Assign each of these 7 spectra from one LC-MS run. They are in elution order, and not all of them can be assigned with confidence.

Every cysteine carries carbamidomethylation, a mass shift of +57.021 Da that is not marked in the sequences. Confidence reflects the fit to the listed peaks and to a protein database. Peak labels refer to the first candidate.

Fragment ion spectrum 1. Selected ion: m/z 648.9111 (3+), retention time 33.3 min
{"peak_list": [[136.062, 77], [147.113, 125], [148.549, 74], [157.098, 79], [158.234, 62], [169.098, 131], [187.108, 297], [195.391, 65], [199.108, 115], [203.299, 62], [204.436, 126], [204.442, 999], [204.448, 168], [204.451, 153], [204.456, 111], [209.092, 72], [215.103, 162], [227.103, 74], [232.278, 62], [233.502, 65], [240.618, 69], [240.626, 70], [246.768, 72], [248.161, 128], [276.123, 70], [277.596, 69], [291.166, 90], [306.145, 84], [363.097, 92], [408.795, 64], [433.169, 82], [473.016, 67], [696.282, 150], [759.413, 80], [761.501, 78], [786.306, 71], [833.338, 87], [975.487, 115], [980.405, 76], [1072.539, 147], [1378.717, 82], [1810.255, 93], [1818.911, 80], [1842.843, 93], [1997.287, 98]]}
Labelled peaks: y1 147.113, a2 187.108, b2 215.103, y2 248.161, y5 696.282, y6 833.338, y7 980.405
Match: VDCSDGSDEFHCQCTK
Conf.: strong
Chemical formula: C75H113N23O32S3 | Theoretical neutral mass: 1943.7084 Da | Error: +1.6 ppm

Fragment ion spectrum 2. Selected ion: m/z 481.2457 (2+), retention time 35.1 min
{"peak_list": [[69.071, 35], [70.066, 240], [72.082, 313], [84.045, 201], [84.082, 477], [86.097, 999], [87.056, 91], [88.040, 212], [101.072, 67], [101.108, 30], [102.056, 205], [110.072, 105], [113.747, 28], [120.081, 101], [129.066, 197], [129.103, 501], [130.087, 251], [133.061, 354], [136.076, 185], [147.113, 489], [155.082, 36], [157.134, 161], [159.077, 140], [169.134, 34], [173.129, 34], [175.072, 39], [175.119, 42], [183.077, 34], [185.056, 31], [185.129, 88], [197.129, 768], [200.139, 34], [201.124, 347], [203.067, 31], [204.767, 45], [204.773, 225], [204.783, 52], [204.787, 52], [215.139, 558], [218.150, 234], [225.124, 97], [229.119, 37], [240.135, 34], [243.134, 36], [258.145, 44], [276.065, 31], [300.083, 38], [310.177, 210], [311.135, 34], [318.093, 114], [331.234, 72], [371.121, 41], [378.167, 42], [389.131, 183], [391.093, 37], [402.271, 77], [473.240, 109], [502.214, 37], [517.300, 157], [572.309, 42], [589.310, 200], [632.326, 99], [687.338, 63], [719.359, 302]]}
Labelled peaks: immonium E-H2O 84.045, immonium K-NH3 84.082, immonium L/I 86.097, immonium D 88.040, immonium K 101.108, a1 102.056, y1-H2O 129.103, y1-NH3 130.087, y1 147.113, y2-H2O 200.139, y2-NH3 201.124, a2 215.139, y2 218.150, b2-H2O 225.124, b2 243.134, int(SDD-H2O) 300.083, int(SDD) 318.093, y3 331.234, int(SDDA) 389.131, y4 402.271, y5 517.300, y6 632.326, y7 719.359
Match: EISDDAIAK
Conf.: very strong
Chemical formula: C40H68N10O17 | Theoretical neutral mass: 960.4764 Da | Error: +0.5 ppm

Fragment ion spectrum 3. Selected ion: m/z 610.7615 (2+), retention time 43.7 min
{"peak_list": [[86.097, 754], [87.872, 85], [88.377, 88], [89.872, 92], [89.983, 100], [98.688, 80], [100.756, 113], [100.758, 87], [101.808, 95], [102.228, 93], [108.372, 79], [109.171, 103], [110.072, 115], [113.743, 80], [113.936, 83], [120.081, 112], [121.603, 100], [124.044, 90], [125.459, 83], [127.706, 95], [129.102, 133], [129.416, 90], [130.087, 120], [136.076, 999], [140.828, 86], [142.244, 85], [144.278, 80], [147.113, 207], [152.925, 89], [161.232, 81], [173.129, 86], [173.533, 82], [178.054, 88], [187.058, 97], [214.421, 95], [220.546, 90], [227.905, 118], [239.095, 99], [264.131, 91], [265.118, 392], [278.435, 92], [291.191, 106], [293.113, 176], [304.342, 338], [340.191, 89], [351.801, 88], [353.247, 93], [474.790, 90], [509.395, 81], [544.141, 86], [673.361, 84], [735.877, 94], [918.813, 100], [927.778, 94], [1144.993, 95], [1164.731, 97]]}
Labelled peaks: y1-H2O 129.102, y1-NH3 130.087, immonium Y 136.076, y1 147.113, a2 265.118, b2 293.113
Match: YEMATEDYAK
Conf.: weak

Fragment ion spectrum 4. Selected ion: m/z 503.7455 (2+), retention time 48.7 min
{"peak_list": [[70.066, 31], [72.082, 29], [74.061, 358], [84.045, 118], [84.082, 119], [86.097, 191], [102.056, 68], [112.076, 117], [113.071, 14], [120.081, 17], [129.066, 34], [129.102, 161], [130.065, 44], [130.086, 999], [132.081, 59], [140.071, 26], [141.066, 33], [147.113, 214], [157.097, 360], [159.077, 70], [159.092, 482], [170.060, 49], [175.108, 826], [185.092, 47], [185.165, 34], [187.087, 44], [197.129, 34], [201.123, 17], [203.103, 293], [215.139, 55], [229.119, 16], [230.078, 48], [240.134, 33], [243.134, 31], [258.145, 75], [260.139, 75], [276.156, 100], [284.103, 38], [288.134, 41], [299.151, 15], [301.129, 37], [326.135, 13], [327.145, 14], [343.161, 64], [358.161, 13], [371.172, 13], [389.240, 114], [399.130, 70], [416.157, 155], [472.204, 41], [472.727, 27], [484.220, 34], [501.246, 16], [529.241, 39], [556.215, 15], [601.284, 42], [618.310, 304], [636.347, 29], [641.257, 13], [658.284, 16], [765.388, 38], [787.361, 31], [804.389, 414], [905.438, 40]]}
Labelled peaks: a1 74.061, immonium E-H2O 84.045, immonium K-NH3 84.082, immonium L/I 86.097, immonium E 102.056, y1-H2O 129.102, y1-NH3 130.086, y1 147.113, immonium W 159.092, a2 175.108, b2-H2O 185.092, int(DL-CO) 201.123, b2 203.103, int(LE-CO) 215.139, int(DL) 229.119, int(ND) 230.078, int(LE) 243.134, y2-H2O 258.145, int(TW-CO) 260.139, y2 276.156, int(TW) 288.134, int(WN) 301.129, int(NDL) 343.161, int(DLE) 358.161, b3-H2O 371.172, y3 389.240, int(WND) 416.157, int(NDLE) 472.204, int(WNDL) 529.241, y5-NH3 601.284, y5 618.310, y6-NH3 787.361, y6 804.389, y7 905.438
Match: TTWNDLEK
Conf.: strong
Chemical formula: C44H67N11O16 | Theoretical neutral mass: 1005.4767 Da | Error: -0.3 ppm

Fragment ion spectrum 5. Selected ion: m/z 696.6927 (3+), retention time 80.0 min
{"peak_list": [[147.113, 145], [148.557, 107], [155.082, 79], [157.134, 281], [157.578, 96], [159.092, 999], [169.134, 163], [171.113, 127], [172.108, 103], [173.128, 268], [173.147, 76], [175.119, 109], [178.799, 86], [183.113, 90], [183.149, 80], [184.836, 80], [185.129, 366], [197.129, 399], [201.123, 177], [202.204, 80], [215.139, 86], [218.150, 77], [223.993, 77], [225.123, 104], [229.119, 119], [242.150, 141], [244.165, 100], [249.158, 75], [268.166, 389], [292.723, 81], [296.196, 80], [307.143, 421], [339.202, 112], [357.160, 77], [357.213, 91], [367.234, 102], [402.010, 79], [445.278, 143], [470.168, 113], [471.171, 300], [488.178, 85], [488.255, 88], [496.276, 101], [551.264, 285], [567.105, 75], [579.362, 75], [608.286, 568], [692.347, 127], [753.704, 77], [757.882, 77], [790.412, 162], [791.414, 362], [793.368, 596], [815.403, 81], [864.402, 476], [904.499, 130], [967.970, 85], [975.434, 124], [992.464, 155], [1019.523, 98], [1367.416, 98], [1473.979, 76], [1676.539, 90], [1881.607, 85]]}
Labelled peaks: y1 147.113, a2 157.134, b2 185.129, int(APV) 268.166, y2 307.143, int(APVA) 339.202, int(PVAV) 367.234, b5 488.255, int(PVAVE) 496.276, y4 551.264, y5 608.286, y7 793.368, y8 864.402, y9-NH3 975.434, y9 992.464
Match: IAMTAPVAVEIQAGQGPFCK
Conf.: strong
Chemical formula: C92H150N24O27S2 | Theoretical neutral mass: 2087.0544 Da | Error: +0.9 ppm

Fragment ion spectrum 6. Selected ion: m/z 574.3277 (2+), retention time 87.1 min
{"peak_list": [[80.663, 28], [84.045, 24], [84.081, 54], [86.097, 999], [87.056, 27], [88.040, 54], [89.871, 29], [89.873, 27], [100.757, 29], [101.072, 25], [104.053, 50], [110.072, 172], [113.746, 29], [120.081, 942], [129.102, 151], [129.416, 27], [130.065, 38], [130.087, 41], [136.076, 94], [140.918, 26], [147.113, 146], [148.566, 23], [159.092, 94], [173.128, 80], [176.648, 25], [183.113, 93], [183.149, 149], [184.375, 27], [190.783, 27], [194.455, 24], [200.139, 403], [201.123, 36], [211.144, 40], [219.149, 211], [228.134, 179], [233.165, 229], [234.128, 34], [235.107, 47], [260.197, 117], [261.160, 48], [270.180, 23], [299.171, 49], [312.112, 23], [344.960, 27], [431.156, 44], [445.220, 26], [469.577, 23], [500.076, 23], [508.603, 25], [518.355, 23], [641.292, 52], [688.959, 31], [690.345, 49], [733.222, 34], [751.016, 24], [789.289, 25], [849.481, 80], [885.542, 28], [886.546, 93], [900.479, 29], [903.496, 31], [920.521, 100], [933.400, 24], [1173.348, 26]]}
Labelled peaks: immonium K-NH3 84.081, immonium L/I 86.097, a1 87.056, immonium F 120.081, y1-H2O 129.102, y1-NH3 130.087, y1 147.113, a2 200.139, b2 228.134, int(FS) 235.107, y2 260.197, b3 299.171, y8 849.481, y9-NH3 903.496, y9 920.521
Match: NLAGAFSNLLK
Conf.: very weak

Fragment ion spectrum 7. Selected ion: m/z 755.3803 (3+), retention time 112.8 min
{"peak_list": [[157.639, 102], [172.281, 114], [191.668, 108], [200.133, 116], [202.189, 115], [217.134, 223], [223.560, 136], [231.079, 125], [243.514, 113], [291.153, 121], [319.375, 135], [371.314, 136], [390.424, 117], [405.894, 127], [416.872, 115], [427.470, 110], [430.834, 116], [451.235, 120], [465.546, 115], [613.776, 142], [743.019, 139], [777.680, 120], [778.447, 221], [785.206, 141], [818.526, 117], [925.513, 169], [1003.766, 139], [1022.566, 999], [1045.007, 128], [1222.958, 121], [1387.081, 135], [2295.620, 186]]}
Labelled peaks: -
Match: not identified

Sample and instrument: Enzyme used for proteolysis: trypsin. Spectrometer: Q Exactive.